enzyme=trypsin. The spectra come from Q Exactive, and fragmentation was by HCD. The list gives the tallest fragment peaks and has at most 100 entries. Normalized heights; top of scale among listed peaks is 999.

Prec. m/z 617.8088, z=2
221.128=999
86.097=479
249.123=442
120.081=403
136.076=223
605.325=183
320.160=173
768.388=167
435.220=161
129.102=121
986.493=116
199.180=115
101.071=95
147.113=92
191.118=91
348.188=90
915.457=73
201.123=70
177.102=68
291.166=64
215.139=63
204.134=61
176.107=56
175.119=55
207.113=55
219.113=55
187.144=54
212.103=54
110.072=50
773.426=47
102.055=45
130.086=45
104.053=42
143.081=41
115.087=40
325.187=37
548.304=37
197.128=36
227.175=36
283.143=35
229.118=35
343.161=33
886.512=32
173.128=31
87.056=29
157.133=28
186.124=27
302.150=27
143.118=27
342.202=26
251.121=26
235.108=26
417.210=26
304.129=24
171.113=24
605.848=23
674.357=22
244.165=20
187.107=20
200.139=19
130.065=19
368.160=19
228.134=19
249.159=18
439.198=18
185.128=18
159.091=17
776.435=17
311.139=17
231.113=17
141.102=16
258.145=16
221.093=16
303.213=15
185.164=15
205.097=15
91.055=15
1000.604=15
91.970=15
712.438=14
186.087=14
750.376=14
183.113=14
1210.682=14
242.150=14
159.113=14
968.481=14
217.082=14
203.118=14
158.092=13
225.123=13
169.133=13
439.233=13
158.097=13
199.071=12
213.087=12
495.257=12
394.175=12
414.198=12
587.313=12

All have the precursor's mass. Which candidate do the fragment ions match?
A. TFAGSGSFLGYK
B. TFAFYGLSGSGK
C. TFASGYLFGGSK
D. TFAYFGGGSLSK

Answer: B (TFAFYGLSGSGK). Matched b and y fragment ions: 5 for A, 12 for B, 8 for C and 7 for D.

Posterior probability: 99%
Ion assignments: 147.113 y1+ +K | 204.134 y2+ +G | 291.166 y3+ +S | 348.188 y4+ +G | 435.220 y5+ +S | 548.304 y6+ +L | 605.325 y7+ +G | 768.388 y8+ +Y | 915.457 y9+ +F | 986.493 y10+ +A | 249.123 b2+ +TF | 320.160 b3+ +A | 129.102 y1-H2O+ | 130.086 y1-NH3+ | 186.124 y2-H2O+ | 187.107 y2-NH3+ | 417.210 y5-H2O+ | 587.313 y7-H2O+ | 750.376 y8-H2O+ | 968.481 y10-H2O+ | 231.113 b2-H2O+ | 302.150 b3-H2O+ | 221.128 a2+ | 143.118 int(GL-CO) | 171.113 int(GL) | 173.128 int(LS-CO) | 183.113 int(LS-H2O) | 191.118 int(FA-CO) | 201.123 int(LS) | 219.113 int(FA) | 221.093 int(YG) | 258.145 int(GLS) | 283.143 int(FY-CO) | 311.139 int(FY) | 368.160 int(FYG) | 439.198 int(AFYG) | 86.097 imm(L/I) | 120.081 imm(F) | 136.076 imm(Y)